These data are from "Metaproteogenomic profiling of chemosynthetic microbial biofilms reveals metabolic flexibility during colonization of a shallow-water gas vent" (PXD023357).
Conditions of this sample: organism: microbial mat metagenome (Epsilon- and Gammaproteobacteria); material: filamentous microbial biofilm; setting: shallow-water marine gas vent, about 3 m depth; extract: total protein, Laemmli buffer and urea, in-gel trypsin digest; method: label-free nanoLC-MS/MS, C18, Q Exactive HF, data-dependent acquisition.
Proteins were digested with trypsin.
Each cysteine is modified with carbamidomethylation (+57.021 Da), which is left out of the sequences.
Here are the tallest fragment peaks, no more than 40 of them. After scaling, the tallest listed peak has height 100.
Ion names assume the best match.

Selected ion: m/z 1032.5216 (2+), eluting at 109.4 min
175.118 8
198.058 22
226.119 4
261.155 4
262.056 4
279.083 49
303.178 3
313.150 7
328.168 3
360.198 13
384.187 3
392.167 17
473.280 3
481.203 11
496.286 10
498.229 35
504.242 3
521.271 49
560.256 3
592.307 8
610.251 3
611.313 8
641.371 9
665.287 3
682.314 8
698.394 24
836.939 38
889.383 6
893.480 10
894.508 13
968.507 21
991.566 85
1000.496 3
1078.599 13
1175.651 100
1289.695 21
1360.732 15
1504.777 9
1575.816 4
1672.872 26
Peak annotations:
175.12  y1
303.18  y2
360.20  y3
473.28  y4
641.37  y6
698.39  y7
894.51  y9
991.57  y10
496.29  y10^2
1078.60  y11
1175.65  y12
1289.70  y13
1360.73  y14
1504.78  y16
1575.82  y17
1672.87  y18
836.94  y18^2
893.48  y19^2
279.08  b2
392.17  b3
560.26  b5
889.38  b9
328.17  b3-64
226.12  internal PAG
313.15  internal PAGS
384.19  internal PAGSA
498.23  internal PAGSAN
First choice: MM(+15.99)IPAGSANPSPPVGPALGQR, probability 70% or M(+15.99)MIPAGSANPSPPVGPALGQR, probability 25%
The doubt is over which residue is modified.